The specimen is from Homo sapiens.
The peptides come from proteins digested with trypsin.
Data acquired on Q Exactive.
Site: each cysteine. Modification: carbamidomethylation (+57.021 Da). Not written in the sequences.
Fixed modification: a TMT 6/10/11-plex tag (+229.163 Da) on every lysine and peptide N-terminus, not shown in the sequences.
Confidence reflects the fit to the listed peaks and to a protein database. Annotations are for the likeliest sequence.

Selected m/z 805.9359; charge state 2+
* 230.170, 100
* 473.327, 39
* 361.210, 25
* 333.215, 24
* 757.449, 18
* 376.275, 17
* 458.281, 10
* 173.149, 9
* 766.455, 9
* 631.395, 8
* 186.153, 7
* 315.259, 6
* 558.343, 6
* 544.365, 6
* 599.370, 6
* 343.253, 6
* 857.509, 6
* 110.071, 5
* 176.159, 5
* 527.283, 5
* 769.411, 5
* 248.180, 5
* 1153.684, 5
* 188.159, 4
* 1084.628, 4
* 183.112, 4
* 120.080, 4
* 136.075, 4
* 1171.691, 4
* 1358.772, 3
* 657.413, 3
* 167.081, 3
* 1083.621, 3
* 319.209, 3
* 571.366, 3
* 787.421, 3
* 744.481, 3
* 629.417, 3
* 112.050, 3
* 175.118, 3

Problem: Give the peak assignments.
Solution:
m/z 230.170: whole tag
m/z 333.215: a1
m/z 361.210: b1
m/z 376.275: y1
m/z 473.327: y2
m/z 527.283: b3-H3PO4
m/z 544.365: y3
m/z 631.395: y4
m/z 744.481: y5
m/z 769.411: b5-H3PO4

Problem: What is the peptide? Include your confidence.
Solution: MPS[Phospho]LEISAPK [confident, 99%]